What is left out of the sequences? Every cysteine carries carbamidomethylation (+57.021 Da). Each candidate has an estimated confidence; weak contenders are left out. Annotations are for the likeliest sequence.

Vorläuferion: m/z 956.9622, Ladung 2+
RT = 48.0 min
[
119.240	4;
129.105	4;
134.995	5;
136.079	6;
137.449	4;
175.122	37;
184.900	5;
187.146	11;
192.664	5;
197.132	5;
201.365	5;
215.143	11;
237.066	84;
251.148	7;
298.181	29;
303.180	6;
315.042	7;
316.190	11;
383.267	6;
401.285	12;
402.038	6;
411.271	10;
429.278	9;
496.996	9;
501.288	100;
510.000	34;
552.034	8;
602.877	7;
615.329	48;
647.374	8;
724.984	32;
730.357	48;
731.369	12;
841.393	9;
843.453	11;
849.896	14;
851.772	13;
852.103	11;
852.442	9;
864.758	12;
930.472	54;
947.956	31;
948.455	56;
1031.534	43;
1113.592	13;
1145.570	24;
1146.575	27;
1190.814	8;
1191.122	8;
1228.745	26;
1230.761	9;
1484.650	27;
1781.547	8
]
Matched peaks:
175.122,y1
298.181,int. LTT-H2O
303.180,y2
316.190,int. LTT
429.278,int. LTTL
501.288,y4
615.329,y5
730.357,y6
843.453,y7
930.472,y8
947.956,prec-H2O 2+
948.455,prec-NH3 2+
1031.534,y9
1145.570,y10
1146.575,y10 13C
Proposed sequence: [Acetyl]-HLTTLCNTSLDNPTQR
Estimated confidence: 0.90
Alternative assignments: none in contention
Mods: acetylation on the N-terminus; Molecular formula: C78H129N25O29S; Error: -0.5 ppm; Backbone bonds with an ion: 9 of 15; Observed mass: 1911.910 Da; Order not shown by the fragments: H1-C6, P13-T14

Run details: Sample source (organism): Homo sapiens. Fragmentation technique: HCD.